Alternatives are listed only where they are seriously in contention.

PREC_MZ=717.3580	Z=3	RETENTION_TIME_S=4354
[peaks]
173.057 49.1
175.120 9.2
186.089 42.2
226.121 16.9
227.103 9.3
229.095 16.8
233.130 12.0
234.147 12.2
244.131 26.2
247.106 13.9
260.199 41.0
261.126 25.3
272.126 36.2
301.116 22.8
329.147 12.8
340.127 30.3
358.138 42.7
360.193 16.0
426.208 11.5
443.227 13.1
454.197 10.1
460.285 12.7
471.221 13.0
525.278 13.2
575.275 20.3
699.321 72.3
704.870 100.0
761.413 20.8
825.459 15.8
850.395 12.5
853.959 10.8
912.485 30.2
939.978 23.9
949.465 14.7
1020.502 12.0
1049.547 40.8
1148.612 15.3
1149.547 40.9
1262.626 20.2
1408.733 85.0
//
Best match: DGVGDGQIPYVHSHEVAEIK [very high]
Chemical formula: C94H144N26O32
Theoretical neutral mass: 2149.0440 Da
Mass error: +3.8 ppm
Intensity explained: 65%
Cleavages seen: 11 of 19
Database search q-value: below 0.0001
From protein: Piwi-like protein Siwi (Siwi, A8D8P8)
Species: Bombyx mori
Neutral mass: 2149.052 Da
Stretches of unproven order: D1-G2, G6-Q7, P9-Y10, H14-E18, I19-K20
Fragment annotation: 260.20 y2 | 825.46 y7 | 912.49 y8 | 1049.55 y9 | 525.28 y9²⁺ | 1148.61 y10 | 1408.73 y12 | 704.87 y12²⁺ | 761.41 y13²⁺ | 853.96 y15²⁺ | 939.98 y17²⁺ | 173.06 b2 | 272.13 b3 | 329.15 b4 | 244.13 a3 | 186.09 int(GQ) | 233.13 int(PY-CO) | 261.13 int(PY) | 301.12 int(DGQ) | 358.14 int(GDGQ) | 360.19 int(PYV)

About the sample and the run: The sample was prepared from Bombyx mori. Cryo-milled whole animals lysed in LDS/DTT, short NuPAGE gel run, in-gel trypsin digestion, C18 StageTips; 50 cm C18 nanoLC, Orbitrap Exploris 480, positive mode, top-20 DDA; MaxQuant LFQ. Enzymatic digestion was performed using trypsin. Instrument: Orbitrap Exploris 480, HCD.